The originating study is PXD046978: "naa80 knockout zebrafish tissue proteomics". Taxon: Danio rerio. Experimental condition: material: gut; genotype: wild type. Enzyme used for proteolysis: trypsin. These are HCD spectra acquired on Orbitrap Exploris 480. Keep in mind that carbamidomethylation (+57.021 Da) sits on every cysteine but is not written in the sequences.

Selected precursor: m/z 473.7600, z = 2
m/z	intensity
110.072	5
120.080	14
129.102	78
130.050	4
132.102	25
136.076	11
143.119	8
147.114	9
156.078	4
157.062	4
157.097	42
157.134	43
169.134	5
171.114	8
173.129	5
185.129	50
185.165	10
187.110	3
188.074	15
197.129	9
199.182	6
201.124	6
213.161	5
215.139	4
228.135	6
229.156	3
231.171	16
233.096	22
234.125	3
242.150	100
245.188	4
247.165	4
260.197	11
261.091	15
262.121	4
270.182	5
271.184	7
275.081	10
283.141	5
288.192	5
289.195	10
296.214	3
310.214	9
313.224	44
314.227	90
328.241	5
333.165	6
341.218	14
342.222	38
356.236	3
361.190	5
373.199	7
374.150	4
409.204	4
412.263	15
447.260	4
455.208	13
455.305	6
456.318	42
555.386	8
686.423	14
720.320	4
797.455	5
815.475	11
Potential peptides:
1) MEMVPVLK [highly likely]
Modifications: none
Chemical formula: C42H75N9O11S2
Precursor error: +2.9 ppm
Intensity explained: 22%
Cleavages seen: 6 of 7
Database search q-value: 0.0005
From protein: Dimethylglycine dehydrogenase, mitochondrial (dmgdh, A0AC58IBU5)
Residues: 351-358
Residues the ladder does not order: P5-V6
Fragment annotation: 147.114 (y1) | 260.197 (y2) | 456.318 (y4) | 555.386 (y5) | 686.423 (y6) | 815.475 (y7) | 261.091 (b2) | 129.102 (y1-H2O) | 797.455 (y7-H2O) | 233.096 (a2)